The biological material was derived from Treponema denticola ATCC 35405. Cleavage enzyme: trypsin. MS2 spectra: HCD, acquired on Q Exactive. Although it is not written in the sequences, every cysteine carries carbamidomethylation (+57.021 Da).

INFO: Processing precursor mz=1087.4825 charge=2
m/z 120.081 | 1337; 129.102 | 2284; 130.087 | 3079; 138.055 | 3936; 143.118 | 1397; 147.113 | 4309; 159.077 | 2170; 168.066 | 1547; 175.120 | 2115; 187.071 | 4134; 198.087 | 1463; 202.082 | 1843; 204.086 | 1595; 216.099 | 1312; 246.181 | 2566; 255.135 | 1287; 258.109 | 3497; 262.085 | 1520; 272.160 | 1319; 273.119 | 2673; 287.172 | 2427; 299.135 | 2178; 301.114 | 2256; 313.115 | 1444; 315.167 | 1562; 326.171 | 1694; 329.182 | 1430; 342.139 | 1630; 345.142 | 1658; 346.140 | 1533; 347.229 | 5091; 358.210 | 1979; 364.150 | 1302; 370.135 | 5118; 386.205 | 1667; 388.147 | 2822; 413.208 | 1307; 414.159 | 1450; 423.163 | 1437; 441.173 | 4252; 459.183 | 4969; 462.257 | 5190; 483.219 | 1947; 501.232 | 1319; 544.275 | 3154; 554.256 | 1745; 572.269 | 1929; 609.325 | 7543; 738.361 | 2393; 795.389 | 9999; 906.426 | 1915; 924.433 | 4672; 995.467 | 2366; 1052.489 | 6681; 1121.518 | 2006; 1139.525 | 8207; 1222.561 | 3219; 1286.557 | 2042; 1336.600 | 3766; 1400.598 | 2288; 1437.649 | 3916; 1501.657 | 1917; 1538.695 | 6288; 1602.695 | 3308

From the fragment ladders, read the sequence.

The precursor ion at m/z 1087.4825 carries charge 2+, so its neutral mass is 2172.950 Da.

y ions in order from the C-terminus, measured from water plus a proton (19.018):
y1 147.113: +128.095 = K
y2 246.181: +99.068 = V
y3 347.229: +101.048 = T
y4 462.257: +115.028 = D
y5 609.325: +147.068 = F
y6 738.361: +129.036 = E
y7 795.389: +57.028 = G
y8 924.433: +129.044 = E
y9 995.467: +71.034 = A
y10 1052.489: +57.022 = G
y11 1139.525: +87.036 = S
y12 1286.557: +147.032 = M(+15.99)
y13 1400.598: +114.041 = N
y14 1501.657: +101.059 = T
y15 1602.695: +101.038 = T
MH+ exceeds the last y ion by 571.26, corresponding to an open gap

b series (read from the N-terminus; start 1.007, a proton):
b? 187.071: +186.064 = a gap (could be W, or A + D, or E + G, in either order)
b? 258.109: +71.038 = A
b? 345.142: +87.033 = S
b? 459.183: +114.041 = a gap consistent with N, or G + G
b? 572.269: +113.086 = L/I

So far the sequence reads {186.064}AS{114.041}LTTNM[+15.9949]SGAEGEFDTVK, with masses in place of the unread parts. I and L are not distinguished.

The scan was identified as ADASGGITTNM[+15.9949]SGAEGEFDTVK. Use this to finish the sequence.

186.064 Da is AD, whose residues add up to 186.064.
114.041 Da is GG, whose residues add up to 114.043.
Total: 2172.948 Da calculated, 2172.950 Da from the precursor.

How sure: confident, 99%
Explained peaks:
120.081	Imm-F
129.102	y1-18
130.087	y1-17
147.113	y1
159.077	a2
187.071	b2
198.087	int. TN-18
202.082	int. SGG
216.099	int. TN
246.181	y2
258.109	b3
262.085	int. NM[+15.9949]
272.160	int. GIT
273.119	int. ASGG
315.167	int. SGGI
329.182	int. GGIT
345.142	b4
346.140	int. FDT-18
347.229	y3
364.150	int. FDT
441.173	b6-18
459.183	b6
462.257	y4
544.275	a7
554.256	b7-18
572.269	b7
609.325	y5
738.361	y6
795.389	y7
906.426	y8-18
924.433	y8
995.467	y9
1052.489	y10
1121.518	y11-18
1139.525	y11
1222.561	y12-64
1286.557	y12
1336.600	y13-64
1400.598	y13
1437.649	y14-64
1501.657	y14
1538.695	y15-64
1602.695	y15